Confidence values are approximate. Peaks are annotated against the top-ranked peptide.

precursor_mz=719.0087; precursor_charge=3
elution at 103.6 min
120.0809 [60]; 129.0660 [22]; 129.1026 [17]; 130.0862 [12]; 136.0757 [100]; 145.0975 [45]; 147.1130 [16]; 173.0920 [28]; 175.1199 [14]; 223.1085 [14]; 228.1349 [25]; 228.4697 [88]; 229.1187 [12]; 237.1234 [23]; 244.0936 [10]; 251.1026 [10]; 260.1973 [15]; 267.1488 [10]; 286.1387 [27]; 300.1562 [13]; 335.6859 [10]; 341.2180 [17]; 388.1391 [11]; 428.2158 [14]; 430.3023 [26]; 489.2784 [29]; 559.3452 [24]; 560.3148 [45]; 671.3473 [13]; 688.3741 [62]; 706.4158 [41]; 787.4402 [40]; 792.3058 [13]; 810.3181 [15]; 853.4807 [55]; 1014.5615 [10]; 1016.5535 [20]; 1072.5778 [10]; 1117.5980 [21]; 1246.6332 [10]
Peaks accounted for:
136.08  Y immonium
120.08  F immonium
853.48  y7+
145.10  a2+
706.42  y6+
173.09  b2+
430.30  y4+
559.35  y5+
1117.60  y9+
1016.55  y8+
129.10  y1-H2O+
147.11  y1+
810.32  b7+
260.20  y2+
223.11  SY-CO internal
792.31  b7-H2O+
300.16  EGL internal
229.12  EV internal
130.09  y1-NH3+
251.10  SY internal
1246.63  y10+
Peptide call: TASYEEEVETYFFEGLLK, 0.99
Calculated mass: 2154.0045 Da
Backbone bonds with an ion: 11 of 17
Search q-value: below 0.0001
From protein: Small subunit processome component 20 homolog (UTP20, O75691)
Position in protein: 37-54
Protein's organism: Homo sapiens
Order not fixed by the main ion series: T1-A2, S3-E7, G15-L16

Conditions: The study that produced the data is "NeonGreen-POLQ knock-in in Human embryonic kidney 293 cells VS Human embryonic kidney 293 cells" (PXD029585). Biological source: Homo sapiens. Sample conditions: strain: HEK-293T; material: nuclear extract; extract: mNeonGreen-Trap immunoprecipitation. Protease used: trypsin. Fragment spectra were generated by HCD and measured on Orbitrap Exploris 480.